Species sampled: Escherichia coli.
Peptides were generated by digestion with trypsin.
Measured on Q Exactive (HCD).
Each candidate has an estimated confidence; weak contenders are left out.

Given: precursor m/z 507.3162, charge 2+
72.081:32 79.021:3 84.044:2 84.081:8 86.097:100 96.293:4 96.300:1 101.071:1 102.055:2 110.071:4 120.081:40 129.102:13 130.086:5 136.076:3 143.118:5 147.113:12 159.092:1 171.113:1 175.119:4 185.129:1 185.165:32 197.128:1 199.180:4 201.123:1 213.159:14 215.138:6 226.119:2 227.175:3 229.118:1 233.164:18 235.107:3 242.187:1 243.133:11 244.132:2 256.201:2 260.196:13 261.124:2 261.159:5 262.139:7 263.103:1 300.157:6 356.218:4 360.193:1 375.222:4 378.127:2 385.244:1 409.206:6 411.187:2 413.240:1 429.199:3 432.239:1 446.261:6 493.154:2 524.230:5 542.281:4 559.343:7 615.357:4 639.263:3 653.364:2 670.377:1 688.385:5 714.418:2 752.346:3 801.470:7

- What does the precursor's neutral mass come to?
  Applying (m/z − 1.00728) × 2 yields 1012.618 Da.

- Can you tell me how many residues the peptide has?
  9 residues in total.

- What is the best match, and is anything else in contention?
  VLLEIADLK
Estimated probability: 99%

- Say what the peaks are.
  72.081 = Imm-V | 84.044 = Imm-E-H2O | 84.081 = Imm-K-NH3 | 86.097 = Imm-L/I | 102.055 = Imm-E | 129.102 = y1-H2O+ | 130.086 = y1-NH3+ | 147.113 = y1+ | 185.129 = internal IA | 185.165 = a2+ | 199.180 = internal LL-CO | 201.123 = internal DL-CO | 213.159 = b2+ | 215.138 = internal LE-CO | 227.175 = internal LL | 229.118 = internal DL | 242.187 = y2-H2O+ | 243.133 = internal LE | 260.196 = y2+ | 300.157 = internal IAD | 356.218 = internal LLE | 375.222 = y3+ | 413.240 = internal IADL | 429.199 = internal EIAD | 446.261 = y4+ | 559.343 = y5+ | 670.377 = y6-H2O+ | 688.385 = y6+ | 801.470 = y7+

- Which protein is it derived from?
  Oligopeptide transport ATP-binding protein OppF (oppF, P77737), residues 10 to 18.

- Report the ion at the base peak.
  That's Imm-L/I at m/z 86.097, in other words the immonium ion of leucine or isoleucine.